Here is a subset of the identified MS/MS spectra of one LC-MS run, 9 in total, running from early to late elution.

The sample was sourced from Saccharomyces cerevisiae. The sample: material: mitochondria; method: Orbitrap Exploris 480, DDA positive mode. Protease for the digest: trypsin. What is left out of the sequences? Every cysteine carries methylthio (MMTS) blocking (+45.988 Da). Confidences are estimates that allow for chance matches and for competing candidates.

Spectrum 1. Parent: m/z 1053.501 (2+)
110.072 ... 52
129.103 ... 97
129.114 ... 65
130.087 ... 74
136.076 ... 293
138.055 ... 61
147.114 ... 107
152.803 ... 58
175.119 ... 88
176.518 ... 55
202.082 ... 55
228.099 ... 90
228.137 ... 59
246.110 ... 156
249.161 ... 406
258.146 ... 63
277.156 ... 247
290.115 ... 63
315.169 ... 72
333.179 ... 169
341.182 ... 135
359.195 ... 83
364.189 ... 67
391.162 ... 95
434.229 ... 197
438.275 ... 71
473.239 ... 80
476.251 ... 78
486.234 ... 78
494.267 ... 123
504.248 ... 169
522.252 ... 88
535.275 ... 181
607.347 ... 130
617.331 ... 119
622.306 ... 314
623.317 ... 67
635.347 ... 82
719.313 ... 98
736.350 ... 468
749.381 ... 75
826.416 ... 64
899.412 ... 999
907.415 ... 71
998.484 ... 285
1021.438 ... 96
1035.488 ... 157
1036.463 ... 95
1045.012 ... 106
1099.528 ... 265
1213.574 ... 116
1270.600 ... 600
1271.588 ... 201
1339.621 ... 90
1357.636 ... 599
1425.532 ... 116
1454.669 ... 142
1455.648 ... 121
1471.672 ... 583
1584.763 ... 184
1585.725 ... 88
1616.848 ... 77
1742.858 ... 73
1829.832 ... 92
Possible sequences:
- IYSGTLNSGNTVYNSTTGEK (99%)
Molecular formula: C89H140N24O35
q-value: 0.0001
Organism: Saccharomyces cerevisiae
Peaks accounted for: y1-H2O (129.103), y1-NH3 (130.087), imm(Y) (136.076), y1 (147.114), internal NS (202.082), internal SGT-H2O (228.099), internal LN (228.137), internal SGT (246.110), a2 (249.161), y2-H2O (258.146), b2 (277.156), y3-H2O (315.169), y3 (333.179), internal SGTL (359.195), b3 (364.189), y4 (434.229), a5 (494.267), b5-H2O (504.248), b5 (522.252), y5 (535.275), a6 (607.347), b6-H2O (617.331), y6 (622.306), b6 (635.347), y7-NH3 (719.313), y7 (736.350), b7 (749.381), y8 (899.412), y9 (998.484), y10 (1099.528), y11 (1213.574), y12 (1270.600), y13-H2O (1339.621), y13 (1357.636), y14 (1471.672), y15 (1584.763), y18 (1829.832)

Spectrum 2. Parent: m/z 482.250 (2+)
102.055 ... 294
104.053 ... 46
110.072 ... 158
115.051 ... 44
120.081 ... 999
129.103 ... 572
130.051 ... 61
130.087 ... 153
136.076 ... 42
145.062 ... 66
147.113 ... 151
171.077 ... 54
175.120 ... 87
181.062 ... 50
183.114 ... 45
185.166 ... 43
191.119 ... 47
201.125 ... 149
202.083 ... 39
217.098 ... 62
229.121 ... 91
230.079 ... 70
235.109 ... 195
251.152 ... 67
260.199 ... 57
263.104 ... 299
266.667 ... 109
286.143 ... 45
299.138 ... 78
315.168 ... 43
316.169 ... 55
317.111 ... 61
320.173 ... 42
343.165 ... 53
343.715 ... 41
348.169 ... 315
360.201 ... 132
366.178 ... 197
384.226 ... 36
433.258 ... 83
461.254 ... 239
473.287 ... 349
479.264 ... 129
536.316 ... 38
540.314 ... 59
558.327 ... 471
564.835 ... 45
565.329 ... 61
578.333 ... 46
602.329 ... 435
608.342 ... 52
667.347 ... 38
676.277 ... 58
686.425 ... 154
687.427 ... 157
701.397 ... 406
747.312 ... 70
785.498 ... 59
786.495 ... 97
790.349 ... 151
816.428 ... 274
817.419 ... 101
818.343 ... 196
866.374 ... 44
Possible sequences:
- FDVEIANR (99%)
Molecular formula: C42H66N12O14
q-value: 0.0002
Organism: Saccharomyces cerevisiae
Peaks accounted for: imm(E) (102.055), imm(F) (120.081), y1 (175.120), a2 (235.109), b2 (263.104), y3 (360.201), y4 (473.287), y5 (602.329), y6 (701.397), y7 (816.428)

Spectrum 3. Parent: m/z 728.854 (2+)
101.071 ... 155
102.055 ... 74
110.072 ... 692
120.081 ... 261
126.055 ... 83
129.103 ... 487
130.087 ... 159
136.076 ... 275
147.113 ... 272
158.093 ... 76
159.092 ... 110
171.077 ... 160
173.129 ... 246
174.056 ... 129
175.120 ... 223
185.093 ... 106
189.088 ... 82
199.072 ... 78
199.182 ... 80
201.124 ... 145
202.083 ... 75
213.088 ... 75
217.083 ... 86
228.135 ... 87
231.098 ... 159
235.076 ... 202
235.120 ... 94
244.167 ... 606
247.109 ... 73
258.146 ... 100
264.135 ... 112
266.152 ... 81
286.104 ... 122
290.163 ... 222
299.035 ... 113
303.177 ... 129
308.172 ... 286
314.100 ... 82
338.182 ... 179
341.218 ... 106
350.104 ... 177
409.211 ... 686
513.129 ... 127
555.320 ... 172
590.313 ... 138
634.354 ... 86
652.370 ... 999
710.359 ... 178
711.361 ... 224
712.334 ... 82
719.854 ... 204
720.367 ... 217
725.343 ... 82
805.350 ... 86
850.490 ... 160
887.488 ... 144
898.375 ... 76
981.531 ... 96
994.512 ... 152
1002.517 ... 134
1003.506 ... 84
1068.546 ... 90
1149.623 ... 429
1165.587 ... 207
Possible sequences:
- M(+15.99)SDLDNLPPVDPK (99%)
Molecular formula: C62H101N15O23S
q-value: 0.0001
Organism: Saccharomyces cerevisiae
Peaks accounted for: y1-H2O (129.103), y1-NH3 (130.087), y1 (147.113), b2-CH4SO (171.077), b2 (235.076), y2 (244.167), b3-CH4SO (286.104), b3 (350.104), internal PPVD (409.211), y5 (555.320), y6-H2O (634.354), y6 (652.370), parent-H2O²⁺ (719.854), b7 (805.350)

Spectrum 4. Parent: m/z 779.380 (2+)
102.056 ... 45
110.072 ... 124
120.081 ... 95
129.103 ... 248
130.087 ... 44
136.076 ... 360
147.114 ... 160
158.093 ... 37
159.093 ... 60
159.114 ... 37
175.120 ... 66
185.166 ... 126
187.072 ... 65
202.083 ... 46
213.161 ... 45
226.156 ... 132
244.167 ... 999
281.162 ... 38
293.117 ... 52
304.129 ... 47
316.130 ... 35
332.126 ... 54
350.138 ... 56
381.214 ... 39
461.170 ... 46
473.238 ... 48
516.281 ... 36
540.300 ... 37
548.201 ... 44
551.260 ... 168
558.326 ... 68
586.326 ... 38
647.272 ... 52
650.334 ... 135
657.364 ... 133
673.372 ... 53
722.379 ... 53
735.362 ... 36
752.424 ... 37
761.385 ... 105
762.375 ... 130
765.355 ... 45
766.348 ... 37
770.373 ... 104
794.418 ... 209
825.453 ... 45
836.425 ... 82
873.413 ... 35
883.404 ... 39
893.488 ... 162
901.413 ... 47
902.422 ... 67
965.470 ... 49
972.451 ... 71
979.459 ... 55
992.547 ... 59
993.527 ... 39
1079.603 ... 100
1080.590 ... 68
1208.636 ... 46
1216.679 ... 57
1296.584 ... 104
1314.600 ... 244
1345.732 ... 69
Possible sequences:
- EGYESVVHALNDPK (99%)
Molecular formula: C68H104N18O24
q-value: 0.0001
Organism: Saccharomyces cerevisiae
Peaks accounted for: a1 (102.056), imm(H) (110.072), y1-H2O (129.103), y1-NH3 (130.087), imm(Y) (136.076), y1 (147.114), b2 (187.072), y2-H2O (226.156), y2 (244.167), internal YE (293.117), b3-H2O (332.126), b3 (350.138), b4-H2O (461.170), y4 (473.238), y10²⁺ (540.300), b5-H2O (548.201), y5 (586.326), b6-H2O (647.272), y6 (657.364), parent-H2O²⁺ (770.373), y7 (794.418), a8 (873.413), b8-H2O (883.404), y8 (893.488), b8 (901.413), b9 (972.451), y9 (992.547), y10 (1079.603), y11 (1208.636), b12-H2O (1296.584), b12 (1314.600)

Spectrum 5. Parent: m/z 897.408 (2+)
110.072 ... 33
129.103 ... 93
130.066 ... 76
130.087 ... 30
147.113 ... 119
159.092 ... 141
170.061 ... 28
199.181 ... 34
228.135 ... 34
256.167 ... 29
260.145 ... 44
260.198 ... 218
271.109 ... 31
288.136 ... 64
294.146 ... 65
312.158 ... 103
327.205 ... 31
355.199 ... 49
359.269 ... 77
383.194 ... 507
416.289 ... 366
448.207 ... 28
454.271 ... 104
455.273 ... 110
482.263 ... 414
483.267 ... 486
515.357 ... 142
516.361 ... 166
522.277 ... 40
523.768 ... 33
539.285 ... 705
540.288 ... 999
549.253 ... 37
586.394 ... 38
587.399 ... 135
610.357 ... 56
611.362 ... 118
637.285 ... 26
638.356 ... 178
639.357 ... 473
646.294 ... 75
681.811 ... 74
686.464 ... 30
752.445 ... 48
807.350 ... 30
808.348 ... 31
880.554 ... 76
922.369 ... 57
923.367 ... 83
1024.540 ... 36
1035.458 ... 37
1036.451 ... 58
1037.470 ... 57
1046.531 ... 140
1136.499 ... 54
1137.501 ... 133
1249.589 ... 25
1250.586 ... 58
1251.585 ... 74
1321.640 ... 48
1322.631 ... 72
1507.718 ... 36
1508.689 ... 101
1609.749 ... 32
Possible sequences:
- WTGEALTIDEETGEDK (90%)
Molecular formula: C76H116N18O32
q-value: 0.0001
Organism: Saccharomyces cerevisiae
Peaks accounted for: y1-H2O (129.103), y1-NH3 (130.087), y1 (147.113), imm(W) (159.092), b2 (288.136), y4 (448.207), y5 (549.253), y7 (807.350), y7 iso1 (808.348), y8 (922.369), y9 (1035.458), y10 (1136.499), y11 (1249.589)

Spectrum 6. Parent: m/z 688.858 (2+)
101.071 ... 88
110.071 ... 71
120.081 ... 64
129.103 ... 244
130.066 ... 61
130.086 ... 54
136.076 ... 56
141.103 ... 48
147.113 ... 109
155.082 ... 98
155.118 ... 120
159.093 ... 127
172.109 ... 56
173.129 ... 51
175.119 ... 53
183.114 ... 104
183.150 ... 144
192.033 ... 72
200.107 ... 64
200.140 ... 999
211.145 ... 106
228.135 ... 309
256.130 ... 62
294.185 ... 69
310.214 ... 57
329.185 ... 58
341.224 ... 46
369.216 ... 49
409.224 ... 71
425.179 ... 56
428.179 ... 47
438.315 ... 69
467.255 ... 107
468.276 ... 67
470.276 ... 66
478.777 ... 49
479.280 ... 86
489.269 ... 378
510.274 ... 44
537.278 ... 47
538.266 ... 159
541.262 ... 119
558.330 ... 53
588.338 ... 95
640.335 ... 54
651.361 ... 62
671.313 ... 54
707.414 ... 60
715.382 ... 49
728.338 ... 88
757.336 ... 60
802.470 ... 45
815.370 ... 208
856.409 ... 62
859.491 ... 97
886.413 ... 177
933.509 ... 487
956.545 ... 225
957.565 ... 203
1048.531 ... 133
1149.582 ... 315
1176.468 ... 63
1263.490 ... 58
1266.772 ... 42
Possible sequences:
- NITDPESNIVFK (99%)
Molecular formula: C61H97N15O21
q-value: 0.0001
Organism: Saccharomyces cerevisiae
Peaks accounted for: imm(F) (120.081), y1-H2O (129.103), y1-NH3 (130.086), y1 (147.113), a2 (200.140), b2 (228.135), y2 (294.185), b3 (329.185), internal PESN (428.179), y8²⁺ (467.255), b5 (541.262), internal PESNIV (640.335), y6 (707.414), b7 (757.336), y8 (933.509), y9 (1048.531), y10 (1149.582)

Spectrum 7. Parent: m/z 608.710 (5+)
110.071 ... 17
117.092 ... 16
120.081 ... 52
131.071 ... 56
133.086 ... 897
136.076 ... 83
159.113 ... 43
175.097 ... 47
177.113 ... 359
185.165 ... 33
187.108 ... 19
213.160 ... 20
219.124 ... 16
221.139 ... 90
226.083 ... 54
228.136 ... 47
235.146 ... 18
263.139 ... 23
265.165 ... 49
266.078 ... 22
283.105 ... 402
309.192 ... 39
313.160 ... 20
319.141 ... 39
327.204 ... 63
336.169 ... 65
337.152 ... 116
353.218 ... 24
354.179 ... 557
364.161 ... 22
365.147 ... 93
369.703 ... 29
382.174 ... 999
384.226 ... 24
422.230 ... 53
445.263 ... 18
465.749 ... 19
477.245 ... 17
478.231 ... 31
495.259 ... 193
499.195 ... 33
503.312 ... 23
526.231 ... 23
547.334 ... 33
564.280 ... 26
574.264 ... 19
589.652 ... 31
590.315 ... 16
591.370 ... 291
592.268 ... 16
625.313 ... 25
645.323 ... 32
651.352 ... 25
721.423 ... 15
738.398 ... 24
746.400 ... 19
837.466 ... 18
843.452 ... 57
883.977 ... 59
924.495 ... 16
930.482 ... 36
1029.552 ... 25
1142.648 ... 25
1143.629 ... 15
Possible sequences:
- DM(+15.99)HVPNTSYVIPAGYHVLVSPGYTHLR (90%)
Molecular formula: C138H207N37O39S
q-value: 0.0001
Organism: Saccharomyces cerevisiae
Peaks accounted for: imm(H) (110.071), imm(Y) (136.076), y7²⁺ (422.230), y8²⁺ (465.749), b4 (499.195), y16³⁺ (589.652), y6 (746.400), y7 (843.452), y16²⁺ (883.977), y8 (930.482), y9 (1029.552), y10 (1142.648)

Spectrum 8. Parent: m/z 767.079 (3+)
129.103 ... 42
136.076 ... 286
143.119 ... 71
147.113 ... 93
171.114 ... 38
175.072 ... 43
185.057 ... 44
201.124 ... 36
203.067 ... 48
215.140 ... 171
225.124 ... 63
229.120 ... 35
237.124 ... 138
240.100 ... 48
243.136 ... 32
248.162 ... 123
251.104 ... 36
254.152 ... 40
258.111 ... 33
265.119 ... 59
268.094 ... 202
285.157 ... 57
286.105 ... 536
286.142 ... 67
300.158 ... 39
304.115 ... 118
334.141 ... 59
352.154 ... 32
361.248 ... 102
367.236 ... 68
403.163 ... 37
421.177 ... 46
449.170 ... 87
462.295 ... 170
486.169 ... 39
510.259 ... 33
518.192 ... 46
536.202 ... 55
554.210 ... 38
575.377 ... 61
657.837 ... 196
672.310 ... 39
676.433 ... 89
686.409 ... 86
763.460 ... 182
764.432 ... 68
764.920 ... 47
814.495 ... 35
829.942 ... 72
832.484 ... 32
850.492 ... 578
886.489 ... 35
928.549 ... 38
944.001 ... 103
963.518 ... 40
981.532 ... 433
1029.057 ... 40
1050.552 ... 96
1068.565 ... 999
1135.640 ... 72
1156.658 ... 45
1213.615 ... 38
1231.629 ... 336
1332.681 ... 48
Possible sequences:
- ELGIDLMNSGLDINKPSELLK (99%)
Molecular formula: C100H171N25O34S
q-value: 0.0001
Organism: Saccharomyces cerevisiae
Peaks accounted for: y1-H2O (129.103), y1 (147.113), a2 (215.140), b2-H2O (225.124), b2 (243.136), internal GID (286.142), b3 (300.158), b5-H2O (510.259), y6 (686.409), y14²⁺ (764.432), y7 (814.495), y15²⁺ (829.942), y16²⁺ (886.489), y8 (928.549), y17²⁺ (944.001), y19²⁺ (1029.057), b20-NH3²⁺ (1068.565), y10 (1156.658)

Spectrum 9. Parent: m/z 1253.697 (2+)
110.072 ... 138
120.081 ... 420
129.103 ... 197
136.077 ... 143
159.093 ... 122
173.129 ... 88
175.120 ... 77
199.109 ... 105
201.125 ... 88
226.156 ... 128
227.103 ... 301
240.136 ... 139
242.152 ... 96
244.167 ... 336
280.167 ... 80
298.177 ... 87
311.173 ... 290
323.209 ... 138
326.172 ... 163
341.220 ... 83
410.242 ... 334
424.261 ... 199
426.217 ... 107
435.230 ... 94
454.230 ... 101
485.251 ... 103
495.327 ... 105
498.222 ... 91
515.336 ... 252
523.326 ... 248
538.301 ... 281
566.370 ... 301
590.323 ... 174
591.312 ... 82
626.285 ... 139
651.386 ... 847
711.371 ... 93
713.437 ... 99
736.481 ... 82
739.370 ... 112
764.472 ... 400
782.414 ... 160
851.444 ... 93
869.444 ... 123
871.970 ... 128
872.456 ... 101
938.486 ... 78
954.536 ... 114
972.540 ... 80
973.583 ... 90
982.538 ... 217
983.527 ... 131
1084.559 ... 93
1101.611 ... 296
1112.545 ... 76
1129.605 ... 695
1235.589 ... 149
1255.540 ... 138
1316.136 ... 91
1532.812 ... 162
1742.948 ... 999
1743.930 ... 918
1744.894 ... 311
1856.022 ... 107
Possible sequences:
- IPAAAVQIPIGSESSLSGVVDLINR (90%)
Molecular formula: C110H188N30O36
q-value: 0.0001
Organism: Saccharomyces cerevisiae
Peaks accounted for: y1 (175.120), internal PAA (240.136), internal AAV (242.152), internal PAAA (311.173), internal VQI (341.220), internal PAAAV (410.242), b5 (424.261), y4 (515.336), b6 (523.326), internal PAAAVQ (538.301), b7 (651.386), a8 (736.481), b8 (764.472), y17²⁺ (871.970), y9-H2O (954.536), y9 (972.540), y19-H2O²⁺ (983.527), y15 (1532.812), y17 (1742.948), y18 (1856.022)